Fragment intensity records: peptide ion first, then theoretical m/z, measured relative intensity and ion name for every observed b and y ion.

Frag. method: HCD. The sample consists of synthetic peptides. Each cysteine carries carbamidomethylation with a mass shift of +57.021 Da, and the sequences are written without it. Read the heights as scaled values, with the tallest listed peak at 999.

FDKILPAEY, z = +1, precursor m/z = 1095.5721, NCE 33
182.0812 16 y1+
263.1026 39 b2+
311.1237 55 y2+
382.1609 31 y3+
391.1976 321 b3+
479.2137 478 y4+
504.2816 999 b4+
592.2977 220 y5+
617.3657 587 b5+
714.4185 24 b6+
785.4556 30 b7+
833.4767 19 y7+
914.4982 47 b8+

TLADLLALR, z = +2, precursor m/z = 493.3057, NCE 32
175.1190 62 y1+
215.1390 260 b2+
286.1761 24 b3+
288.2030 21 y2+
359.2401 85 y3+
401.2031 30 b4+
472.3242 141 y4+
514.2871 7 b5+
585.4083 265 y5+
700.4352 277 y6+
771.4723 999 y7+
884.5564 34 y8+

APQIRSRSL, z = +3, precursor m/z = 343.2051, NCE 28
132.1019 6 y1+
169.0972 8 b2+
219.1339 7 y2+
297.1557 1 b3+
309.6877 29 y5++
366.2298 88 y6++
375.2350 4 y3+
430.2591 476 y7++
462.2671 30 y4+
478.7854 999 y8++
618.3682 2 y5+
731.4523 1 y6+
859.5108 1 y7+

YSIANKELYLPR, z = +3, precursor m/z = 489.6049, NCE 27
175.1190 160 y1+
251.1026 285 b2+
272.1717 308 y2+
385.2558 169 y3+
403.7058 48 b7++
516.7955 124 y8++
548.3191 358 y4+
552.3140 632 y9++
608.8561 879 y10++
652.3721 999 y11++
661.4032 122 y5+
677.3617 224 b6+
790.4457 178 y6+
806.4043 81 b7+